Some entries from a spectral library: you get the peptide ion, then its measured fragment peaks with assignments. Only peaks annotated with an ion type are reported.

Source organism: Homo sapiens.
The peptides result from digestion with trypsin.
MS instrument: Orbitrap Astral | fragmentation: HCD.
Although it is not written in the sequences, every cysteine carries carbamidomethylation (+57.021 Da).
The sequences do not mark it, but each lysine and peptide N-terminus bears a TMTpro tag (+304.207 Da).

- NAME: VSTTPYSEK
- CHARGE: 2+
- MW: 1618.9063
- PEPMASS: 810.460
            Peak m/z    RelativeIntensity                label
             404.282                 0.33                 b(1)
             451.317                 0.22                 y(1)
             592.357                 0.19                 b(3)
             667.392                 0.16                 y(3)
             693.410                 0.37                 b(4)
             801.461                 0.16              p-H2O++
             927.510                 1.00                 y(5)
Probability: 0.99

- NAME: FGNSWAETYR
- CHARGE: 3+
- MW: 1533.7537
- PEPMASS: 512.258
            Peak m/z    RelativeIntensity                label
             120.080                 0.09           immonium F
             136.075                 0.17           immonium Y
             158.092                 0.11             y(1)-NH3
             159.092                 1.00           immonium W
             175.119                 0.35                 y(1)
             321.154                 0.15             y(2)-NH3
             338.181                 0.09                 y(2)
             439.227                 0.16                 y(3)
             452.283                 0.29                 b(1)
             506.255                 0.09             p-H2O+++
             509.302                 0.23                 b(2)
             550.258                 0.08             y(4)-H2O
             568.271                 0.42                 y(4)
             595.353                 0.12                 a(3)
             623.348                 0.39                 b(3)
             639.309                 0.80                 y(5)
             682.384                 0.11                 a(4)
             692.366                 0.15             b(4)-H2O
             710.379                 0.36                 b(4)
             825.389                 0.09                 y(6)
Probability: 0.99

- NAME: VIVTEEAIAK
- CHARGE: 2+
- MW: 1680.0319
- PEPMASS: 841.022
            Peak m/z    RelativeIntensity                label
             305.214                 0.30              tag ion
             376.287                 0.38                 a(1)
             404.283                 1.00                 b(1)
             451.319                 0.65                 y(1)
             517.366                 0.61                 b(2)
             522.360                 0.52                 y(2)
             588.440                 0.10                 a(3)
             616.436                 0.49                 b(3)
             706.479                 0.11                 y(4)
             717.480                 0.24                 b(4)
             835.518                 0.08                 y(5)
             846.525                 0.26                 b(5)
             975.570                 0.14                 b(6)
            1046.600                 0.46                 b(7)
            1065.623                 0.13                 y(7)
            1159.687                 0.08                 b(8)
            1164.681                 0.07                 y(8)
            1277.762                 0.13                 y(9)
Probability: 0.99

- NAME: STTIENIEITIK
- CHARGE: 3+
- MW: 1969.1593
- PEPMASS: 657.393
            Peak m/z    RelativeIntensity                label
             215.138                 0.12          internal-TI
             243.133                 0.10          internal-IE
             305.214                 0.16              tag ion
             451.319                 1.00                 y(1)
             564.401                 0.32                 y(2)
             576.332                 0.13             b(3)-H2O
             594.341                 0.31                 b(3)
             665.452                 0.50                 y(3)
             707.429                 0.41                 b(4)
             778.530                 0.18                 y(4)
             836.466                 0.42                 b(5)
             950.512                 0.54                 b(6)
            1063.601                 0.08                 b(7)
Probability: 0.99